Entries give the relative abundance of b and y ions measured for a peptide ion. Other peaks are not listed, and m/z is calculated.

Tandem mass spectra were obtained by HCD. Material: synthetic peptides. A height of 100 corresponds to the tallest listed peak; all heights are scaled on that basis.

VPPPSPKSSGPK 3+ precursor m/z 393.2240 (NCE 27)
197.128 6 b2
350.703 2 y7++
394.219 2 y8++
442.745 12 y9++
475.251 3 y5
491.272 100 y10++
539.798 25 y11++
700.399 4 y7
787.431 2 y8
884.484 9 y9
981.536 1 y10

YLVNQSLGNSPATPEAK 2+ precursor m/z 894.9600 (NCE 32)
147.113 4 y1
218.150 22 y2
277.155 56 b2
347.193 2 y3
376.223 7 b3
444.245 100 y4
490.266 4 b4
545.293 14 y5
616.330 4 y6
618.325 4 b5
705.357 3 b6
713.383 44 y7
800.415 21 y8
818.441 1 b7
914.458 10 y9
971.479 49 y10
1076.537 3 b10
1084.563 22 y11
1171.595 32 y12
1299.654 6 y13
1413.697 15 y14
1512.765 4 y15

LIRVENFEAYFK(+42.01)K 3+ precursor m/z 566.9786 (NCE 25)
147.113 5 y1
227.175 1 b2
314.179 13 y4++
317.218 14 y2
349.697 6 y5++
363.219 12 b6++
383.277 2 b3
436.753 19 b7++
464.287 40 y3
487.753 4 y7++
501.274 24 b8++
536.793 11 b9++
611.388 11 b5
627.350 53 y4
698.387 100 y5
725.430 49 b6
736.880 12 y11++
793.422 5 y12++
827.430 32 y6
872.499 36 b7
974.498 4 y7
1001.541 16 b8
1072.579 16 b9

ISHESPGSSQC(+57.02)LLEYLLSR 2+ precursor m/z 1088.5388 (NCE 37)
175.119 22 y1
201.123 3 b2
262.151 17 y2
338.182 78 b3
375.235 17 y3
467.225 47 b4
488.319 17 y4
554.257 30 b5
651.382 45 y5
708.331 2 b7
780.425 21 y6
811.914 8 y14++
893.509 18 y7
988.481 6 y17++
1006.593 12 y8
1166.624 19 y9
1170.484 2 b11
1294.682 10 y10
1381.714 16 y11
1468.746 9 y12
1525.768 17 y13
1622.821 100 y14
1709.853 45 y15
1838.895 17 y16

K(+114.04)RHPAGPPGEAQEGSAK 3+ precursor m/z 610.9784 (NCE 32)
147.113 8 y1
218.150 5 y2
268.656 6 b3++
305.182 3 y3
317.183 7 b4++
352.701 30 b5++
362.203 10 y4
381.212 49 b6++
399.246 10 b2
429.738 36 b7++
478.265 7 b8++
487.233 16 y10++
491.246 7 y5
506.775 5 b9++
535.759 83 y11++
536.305 60 b3
564.270 11 y12++
571.297 13 b10++
606.815 9 b11++
619.305 5 y6
633.358 1 b4
648.315 22 y14++
670.845 8 b12++
690.342 13 y7
704.395 32 b5
716.844 2 y15++
735.366 7 b13++
761.417 67 b6
763.877 4 b14++
794.895 1 y16++
807.393 5 b15++
819.384 7 y8
842.911 4 b16++
858.469 2 b7
876.406 21 y9
973.458 100 y10
1070.511 13 y11
1127.533 28 y12
1198.570 4 y13

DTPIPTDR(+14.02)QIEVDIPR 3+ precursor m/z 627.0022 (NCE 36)
175.119 6 y1
217.082 4 b2
272.172 5 y2
314.135 4 b3
385.256 27 y3
485.272 2 y8++
500.283 3 y4
570.330 10 y9++
599.351 5 y5
627.844 3 y10++
678.367 6 y11++
726.894 100 y12++
728.394 4 y6
783.436 5 y13++
831.962 18 y14++
841.478 2 y7
969.536 2 y8

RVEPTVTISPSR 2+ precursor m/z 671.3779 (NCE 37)
175.119 66 y1
256.177 12 b2
262.151 3 y2
341.698 1 b6++
359.204 25 y3
385.219 76 b3
392.222 9 b7++
446.236 20 y4
479.272 4 y9++
559.320 11 y5
583.320 12 b5
584.322 3 b11++
660.367 23 y6
682.388 20 b6
759.436 11 y7
783.436 29 b7
860.484 7 y8
896.520 18 b8
957.536 100 y9
983.552 32 b9
1080.605 1 b10
1086.579 26 y10
1167.637 10 b11
1185.647 29 y11

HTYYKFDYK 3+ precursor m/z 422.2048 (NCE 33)
147.113 54 y1
239.114 67 b2
286.639 2 y4++
310.176 100 y2
350.687 1 y5++
402.177 30 b3
420.706 4 b6++
425.203 25 y3
478.219 8 b7++
559.751 2 b8++
565.241 18 b4
572.271 40 y4
693.336 5 b5
700.366 10 y5
863.430 8 y6

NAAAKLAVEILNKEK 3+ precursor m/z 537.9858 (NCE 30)
147.113 27 y1
276.155 11 y2
316.192 8 y5++
320.692 8 b7++
372.734 23 y6++
404.250 14 y3
434.748 4 b9++
437.256 24 y7++
456.257 15 b5
486.790 22 y8++
491.290 5 b10++
518.293 65 y4
522.308 26 y9++
569.341 28 b6
578.850 39 y10++
631.377 100 y5
640.378 51 b7
642.898 5 y11++
678.417 12 y12++
713.935 6 y13++
739.446 27 b8
744.461 68 y6
749.454 15 y14++
868.489 37 b9
873.504 71 y7
972.572 29 y8
981.573 11 b10
1043.609 35 y9
1156.694 25 y10

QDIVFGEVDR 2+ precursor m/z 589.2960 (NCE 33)
175.119 25 y1
244.093 29 b2
357.177 27 b3
389.214 7 y3
518.257 5 y4
575.278 58 y5
722.347 100 y6
821.415 61 y7
934.499 29 y8
1049.526 9 y9

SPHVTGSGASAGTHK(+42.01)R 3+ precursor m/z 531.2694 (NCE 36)
175.119 15 y1
185.092 4 b2
241.645 24 y3++
292.169 11 y4++
320.680 23 y5++
322.151 22 b3
345.224 21 y2
356.198 17 y6++
399.714 19 y7++
421.219 10 b4
463.744 8 y9++
482.283 36 y3
507.260 10 y10++
522.267 2 b5
535.771 10 y11++
583.331 25 y4
586.294 24 y12++
635.829 8 y13++
640.353 100 y5
666.321 3 b7
704.358 3 y14++
711.390 44 y6
723.342 13 b8
794.379 10 b9
798.422 50 y7
869.459 4 y8
881.411 4 b10
926.480 11 y9
1070.534 13 y11
1171.581 14 y12

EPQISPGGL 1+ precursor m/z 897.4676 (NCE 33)
132.102 2 y1
189.123 3 y2
227.103 2 b2
246.145 6 y3
343.198 100 y4
355.161 23 b3
430.230 50 y5
468.245 12 b4
555.277 17 b5
768.425 3 y8

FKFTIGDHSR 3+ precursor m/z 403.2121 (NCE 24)
175.119 4 y1
200.109 9 y3++
257.622 3 y4++
262.151 9 y2
276.171 18 b2
286.133 10 y5++
342.675 32 y6++
393.199 28 y7++
399.210 18 y3
405.213 4 b7++
423.239 4 b3
466.733 100 y8++
514.237 7 y4
524.287 5 b4
530.780 33 y9++
571.258 58 y5
684.342 37 y6
785.390 13 y7
809.419 2 b7
932.458 3 y8